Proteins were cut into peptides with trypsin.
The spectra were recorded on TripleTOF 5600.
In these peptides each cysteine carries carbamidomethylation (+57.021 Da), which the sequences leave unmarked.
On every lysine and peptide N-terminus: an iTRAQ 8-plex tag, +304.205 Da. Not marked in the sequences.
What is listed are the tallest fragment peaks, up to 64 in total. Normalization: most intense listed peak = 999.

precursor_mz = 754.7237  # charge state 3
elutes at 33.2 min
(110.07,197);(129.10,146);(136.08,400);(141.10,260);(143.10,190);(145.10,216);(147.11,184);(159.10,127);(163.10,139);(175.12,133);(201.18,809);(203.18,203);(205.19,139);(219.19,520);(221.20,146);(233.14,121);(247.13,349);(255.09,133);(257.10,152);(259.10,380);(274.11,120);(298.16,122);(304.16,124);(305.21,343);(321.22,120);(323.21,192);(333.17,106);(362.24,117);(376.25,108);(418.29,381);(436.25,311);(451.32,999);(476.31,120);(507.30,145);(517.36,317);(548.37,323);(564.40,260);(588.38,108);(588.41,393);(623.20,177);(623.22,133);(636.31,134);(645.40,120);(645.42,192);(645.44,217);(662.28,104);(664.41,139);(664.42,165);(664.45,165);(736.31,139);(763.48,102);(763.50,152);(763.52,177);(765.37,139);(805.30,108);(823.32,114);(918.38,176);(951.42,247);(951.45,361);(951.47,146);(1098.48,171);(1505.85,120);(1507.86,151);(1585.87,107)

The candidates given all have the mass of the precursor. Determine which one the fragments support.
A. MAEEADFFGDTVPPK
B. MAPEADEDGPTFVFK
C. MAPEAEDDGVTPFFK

Answer: A
Number of matched b and y ions: 8 for A, 3 for B and 3 for C.

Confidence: high, 99%
Annotated peaks:
tag ion: 305.21
y3²⁺: 323.21
b1: 436.25
y1: 451.32
b2: 507.30
y2: 548.37
y3: 645.42
b4: 765.37
b6: 951.45